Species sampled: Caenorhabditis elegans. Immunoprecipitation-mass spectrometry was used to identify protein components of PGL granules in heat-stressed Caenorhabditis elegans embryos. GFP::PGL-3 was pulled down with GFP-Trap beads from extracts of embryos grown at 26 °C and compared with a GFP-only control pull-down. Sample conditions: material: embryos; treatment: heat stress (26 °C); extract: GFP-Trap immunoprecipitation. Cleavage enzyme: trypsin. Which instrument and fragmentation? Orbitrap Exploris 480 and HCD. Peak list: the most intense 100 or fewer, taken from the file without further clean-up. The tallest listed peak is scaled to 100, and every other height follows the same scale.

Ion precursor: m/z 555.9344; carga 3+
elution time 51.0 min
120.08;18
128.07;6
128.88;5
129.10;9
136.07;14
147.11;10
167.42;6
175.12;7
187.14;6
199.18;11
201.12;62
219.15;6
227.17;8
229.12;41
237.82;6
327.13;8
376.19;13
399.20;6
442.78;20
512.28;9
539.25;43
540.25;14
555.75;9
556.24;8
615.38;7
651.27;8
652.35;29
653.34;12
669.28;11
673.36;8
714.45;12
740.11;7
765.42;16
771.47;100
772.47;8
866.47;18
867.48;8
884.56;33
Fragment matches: 136.07: Imm-Y, 175.12: y1, 327.13: internal NPD, 376.19: y3, 539.25: y4, 651.27: b6-H2O, 652.35: y5, 669.28: b6, 765.42: y6, 866.47: y7, 867.48: y7 isotope
Assignment: ENPDNVMTLLYSNR 99%
PTMs: none | Chemical formula: C70H112N20O25S | Mass error: -0.9 ppm | Explained intensity: 28% | Source protein: Translation initiation factor eIF2B subunit epsilon (eif-2bepsilon, Q18994) | Precursor neutral mass: 1664.781 Da | Stretches of unproven order: E1-V6, S12-N13